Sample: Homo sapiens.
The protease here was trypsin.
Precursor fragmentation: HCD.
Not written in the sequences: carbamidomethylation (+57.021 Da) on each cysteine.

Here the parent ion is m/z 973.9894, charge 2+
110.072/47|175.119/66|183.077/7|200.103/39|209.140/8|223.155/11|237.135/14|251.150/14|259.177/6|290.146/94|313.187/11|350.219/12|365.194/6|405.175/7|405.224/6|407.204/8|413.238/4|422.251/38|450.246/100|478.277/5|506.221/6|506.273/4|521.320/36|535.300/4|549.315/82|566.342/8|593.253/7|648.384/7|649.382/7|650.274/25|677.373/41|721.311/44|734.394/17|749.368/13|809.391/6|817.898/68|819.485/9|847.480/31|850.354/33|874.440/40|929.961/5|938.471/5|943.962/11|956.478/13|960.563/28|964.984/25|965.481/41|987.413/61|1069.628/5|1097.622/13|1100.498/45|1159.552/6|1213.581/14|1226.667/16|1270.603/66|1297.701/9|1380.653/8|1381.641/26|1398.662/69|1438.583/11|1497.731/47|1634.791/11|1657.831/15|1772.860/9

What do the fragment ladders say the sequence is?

The precursor at m/z 973.9894 with charge 2+ has a neutral mass of 1945.964 Da.

Take water plus a proton (19.018) as the start and read the y series from the C-terminus:
y1 175.119: +156.101 = R
y2 290.146: +115.027 = D
y3 405.175: +115.029 = D
y4 506.221: +101.046 = T
y5 593.253: +87.032 = S
y6 650.274: +57.021 = G
y7 721.311: +71.037 = A
y8 850.354: +129.043 = E
y9 987.413: +137.059 = H
y10 1100.498: +113.085 = L/I
y11 1213.581: +113.083 = L/I
y12 1270.603: +57.022 = G
y13 1398.662: +128.059 = Q
y14 1497.731: +99.069 = V
y15 1634.791: +137.060 = H
Going from the last y ion to the whole peptide (MH+): 312.18 = residues left unassigned

b series, N-terminal end first, starting from the mass of a proton (1.007):
b2 200.103: +199.096 = possibly A + Q
b3 313.187: +113.084 = L/I
b4 450.246: +137.059 = H
b5 549.315: +99.069 = V
b6 677.373: +128.058 = Q
b7 734.394: +57.021 = G
b8 847.480: +113.086 = L/I
b9 960.563: +113.083 = L/I
b10 1097.622: +137.059 = H
b11 1226.667: +129.045 = E
b12 1297.701: +71.034 = A
b? 1657.831: +360.130 = residues left unassigned
b? 1772.860: +115.029 = D
Subtract the last b ion from the whole peptide (MH+, less water): 156.10 = R

Partial sequence: {199.096}LHVQGLLHEAGSTDDR. L stands for leucine or isoleucine, which have the same mass.

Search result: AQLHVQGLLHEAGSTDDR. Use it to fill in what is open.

The gap of 199.096 is AQ, calculated 199.096.
Its calculated mass is 1945.961 Da, and the precursor gives 1945.964.

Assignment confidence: almost certain
Assignments:
immonium H: 110.072
y(1): 175.119
b(2)-NH3: 183.077
b(2): 200.103
internal-HV-CO: 209.140
internal-LH-CO: 223.155
internal-HV: 237.135
internal-LH: 251.150
y(2): 290.146
b(3): 313.187
internal-LHV: 350.219
internal-HVQ: 365.194
y(3): 405.175
a(4): 422.251
b(4): 450.246
internal-QLHV: 478.277
y(4): 506.221
a(5): 521.320
b(5): 549.315
y(5): 593.253
a(6): 649.382
y(6): 650.274
b(6): 677.373
y(7): 721.311
b(7): 734.394
y(14)^2: 749.368
y(15)-NH3^2: 809.391
y(15)^2: 817.898
a(8): 819.485
b(8): 847.480
y(8): 850.354
y(16)^2: 874.440
y(17)-NH3^2: 929.961
y(17)^2: 938.471
b(9): 960.563
precursor-H2O^2: 964.984
precursor-NH3^2: 965.481
y(9): 987.413
a(10): 1069.628
b(10): 1097.622
y(10): 1100.498
y(11): 1213.581
b(11): 1226.667
y(12): 1270.603
b(12): 1297.701
y(13)-H2O: 1380.653
y(13)-NH3: 1381.641
y(13): 1398.662
y(14): 1497.731
y(15): 1634.791
b(16): 1657.831
b(17): 1772.860